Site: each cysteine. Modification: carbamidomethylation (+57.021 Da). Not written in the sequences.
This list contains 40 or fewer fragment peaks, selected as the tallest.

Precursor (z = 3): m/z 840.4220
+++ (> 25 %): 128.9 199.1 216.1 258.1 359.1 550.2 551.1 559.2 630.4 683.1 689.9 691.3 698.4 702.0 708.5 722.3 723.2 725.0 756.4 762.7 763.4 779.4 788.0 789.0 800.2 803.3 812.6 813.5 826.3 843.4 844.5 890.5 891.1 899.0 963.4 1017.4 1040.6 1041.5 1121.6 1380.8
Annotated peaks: b2-NH3 = 199.1 | b2 = 216.1 | y2-H2O = 258.1 | y6 = 698.4 | y12++ = 722.3 | y13++ = 779.4 | y14++ = 843.4 | b8 = 963.4
Sequence: SQNM[+15.9949]TQEQLEEM[+15.9949]AIRPVLLEK
Match confidence: probable, 90%
Modified residues: oxidation on M4 and oxidation on M12 | Formula: C105H179N29O38S2 | Theoretical neutral mass: 2518.2407 Da | Precursor error: +1.4 ppm | Share of listed intensity explained: 21% | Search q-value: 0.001 | Protein: peptidylprolyl isomerase (Tery_1353, Q116A8) | Taxon: Trichodesmium erythraeum

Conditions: The sample was taken from Trichodesmium erythraeum IMS101. Sample details: strain: IMS101. The digesting enzyme was trypsin. Instrument: Orbitrap Fusion. Expect fragment mass errors of up to 0.5 m/z.